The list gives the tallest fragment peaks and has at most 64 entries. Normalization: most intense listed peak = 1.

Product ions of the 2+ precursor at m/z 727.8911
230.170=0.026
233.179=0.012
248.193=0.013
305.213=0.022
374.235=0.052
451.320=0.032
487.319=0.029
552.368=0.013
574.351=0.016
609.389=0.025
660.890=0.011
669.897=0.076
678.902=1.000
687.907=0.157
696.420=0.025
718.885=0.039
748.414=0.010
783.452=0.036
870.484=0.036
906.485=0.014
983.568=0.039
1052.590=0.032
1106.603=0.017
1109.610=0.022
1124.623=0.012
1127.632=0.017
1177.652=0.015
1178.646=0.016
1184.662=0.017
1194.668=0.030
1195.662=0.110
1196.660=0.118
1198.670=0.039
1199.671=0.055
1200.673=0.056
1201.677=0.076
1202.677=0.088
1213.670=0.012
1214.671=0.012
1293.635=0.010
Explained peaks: cleaved tag = 305.213, y1 = 451.320, b2-H3PO4 = 487.319, y2 = 552.368, b3-H3PO4 = 574.351, y3 = 609.389, precursor-H3PO4++ = 678.902, y4 = 696.420, precursor-H2O++ = 718.885, b5-H3PO4 = 748.414, y5 = 783.452, y6 = 870.484, b7-H3PO4 = 906.485, y7 = 983.568
Peptide: (tmtpro)-S(ph)LSSSGTK(tmtpro), near certain
Theoretical neutral mass: 1453.7675 Da
Mass error: +0.1 ppm
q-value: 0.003
Organism: Homo sapiens
Precursor neutral mass: 1453.768 Da
Order taken from the database: none

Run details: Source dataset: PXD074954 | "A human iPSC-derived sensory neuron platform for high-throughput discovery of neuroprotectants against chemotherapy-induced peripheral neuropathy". Species of origin: Homo sapiens. Experimental condition: run type: fraction series; extract: Fe-NTA phosphopeptide enrichment; fraction: 13. Digest: trypsin. Spectra from Orbitrap Ascend, fragmentation method HCD.